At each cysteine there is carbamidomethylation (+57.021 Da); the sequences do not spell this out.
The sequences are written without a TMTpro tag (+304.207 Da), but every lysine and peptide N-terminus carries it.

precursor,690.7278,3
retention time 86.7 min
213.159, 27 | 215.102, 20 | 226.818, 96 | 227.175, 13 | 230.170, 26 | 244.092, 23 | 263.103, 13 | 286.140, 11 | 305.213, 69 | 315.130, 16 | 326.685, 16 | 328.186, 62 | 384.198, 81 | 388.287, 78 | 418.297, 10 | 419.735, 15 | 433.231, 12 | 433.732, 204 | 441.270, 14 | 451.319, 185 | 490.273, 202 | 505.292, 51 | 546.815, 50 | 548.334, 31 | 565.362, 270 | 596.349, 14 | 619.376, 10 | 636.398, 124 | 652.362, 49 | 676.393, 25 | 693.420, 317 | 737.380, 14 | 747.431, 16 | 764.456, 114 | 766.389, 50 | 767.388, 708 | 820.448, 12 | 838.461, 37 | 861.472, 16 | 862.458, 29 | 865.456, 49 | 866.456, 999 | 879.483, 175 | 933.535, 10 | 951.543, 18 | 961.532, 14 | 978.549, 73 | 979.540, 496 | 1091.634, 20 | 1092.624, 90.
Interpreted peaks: y1 451.319, y2 565.362, y3 636.398, y4 693.420, y5 764.456, y6 879.483, y7 978.549, y8 1091.634, b2 505.292, b3 652.362, b4 767.388, b5 866.456, b6 979.540, b7 1092.624, y2-NH3 548.334, y3-NH3 619.376, y4-NH3 676.393, y5-NH3 747.431, y6-H2O 861.472, y6-NH3 862.458, b6-H2O 961.532, a5 838.461, a6 951.543, internal VI 213.159, internal DV 215.102, internal IL 227.175, internal DAG 244.092, internal FD 263.103, internal VDA 286.140, internal DAGA 315.130, internal DVI 328.186, internal DVIL 441.270, tag ion 305.213
Putative IDs:
1. T[Formyl]AFDVILVDAGANK (prob. 0.90)
Elemental formula: C81[13C]14H154N18[15N]4O28
Calculated monoisotopic mass: 2069.1654 Da
Precursor error: -1.8 ppm
Cleavages seen: 12 of 13
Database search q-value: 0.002
Protein match: Large ribosomal subunit protein bL12 (rplL, Q6MJ06)
Neutral mass: 2069.162 Da
Stretches of unproven order: T1-A2

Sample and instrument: Digestion protease: trypsin. Instrument of acquisition: Orbitrap Fusion Lumos.